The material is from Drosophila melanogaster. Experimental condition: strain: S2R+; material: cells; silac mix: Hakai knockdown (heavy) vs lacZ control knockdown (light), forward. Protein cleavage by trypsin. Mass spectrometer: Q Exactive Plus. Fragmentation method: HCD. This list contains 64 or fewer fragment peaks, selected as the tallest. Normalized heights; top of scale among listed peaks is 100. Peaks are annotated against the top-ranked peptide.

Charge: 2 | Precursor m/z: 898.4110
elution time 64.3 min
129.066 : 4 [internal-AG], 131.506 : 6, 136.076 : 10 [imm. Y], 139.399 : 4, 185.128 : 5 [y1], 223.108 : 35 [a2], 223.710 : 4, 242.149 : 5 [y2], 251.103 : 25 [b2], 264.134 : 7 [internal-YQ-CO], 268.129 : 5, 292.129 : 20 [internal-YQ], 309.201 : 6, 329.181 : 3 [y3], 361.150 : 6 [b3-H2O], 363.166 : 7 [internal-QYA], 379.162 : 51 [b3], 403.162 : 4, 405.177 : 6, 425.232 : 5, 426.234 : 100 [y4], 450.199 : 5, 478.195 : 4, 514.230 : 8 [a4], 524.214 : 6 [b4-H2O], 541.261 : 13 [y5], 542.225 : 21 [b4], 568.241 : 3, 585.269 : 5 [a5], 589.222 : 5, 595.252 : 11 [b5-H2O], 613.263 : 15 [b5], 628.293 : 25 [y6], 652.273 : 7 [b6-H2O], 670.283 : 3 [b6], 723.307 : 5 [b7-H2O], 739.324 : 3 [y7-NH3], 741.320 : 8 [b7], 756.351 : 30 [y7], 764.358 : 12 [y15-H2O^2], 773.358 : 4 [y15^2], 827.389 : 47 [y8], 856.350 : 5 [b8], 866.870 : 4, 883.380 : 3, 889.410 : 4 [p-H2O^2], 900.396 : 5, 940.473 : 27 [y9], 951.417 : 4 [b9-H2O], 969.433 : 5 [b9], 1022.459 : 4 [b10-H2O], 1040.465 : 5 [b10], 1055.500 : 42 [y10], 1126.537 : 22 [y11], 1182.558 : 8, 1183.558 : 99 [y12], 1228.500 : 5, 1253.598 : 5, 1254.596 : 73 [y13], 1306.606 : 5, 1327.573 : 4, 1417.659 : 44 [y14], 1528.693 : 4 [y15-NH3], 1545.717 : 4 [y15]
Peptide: SYQYAGADLAQSDPSGR[+10.0083]
Match probability: 0.99
Modifications: a heavy SILAC label on R17
Molecular formula: C69[13C]6H112N18[15N]4O29
Theoretical neutral mass: 1794.8048 Da
Error: +1.5 ppm
Share of listed intensity explained: 90%
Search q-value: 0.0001
Protein match: asparaginase (CG-6428, Q9W4N6)
Location: 562-578
Taxon: Drosophila melanogaster
Observed mass: 1794.807 Da
Residues whose order the peaks leave open: S1-Y2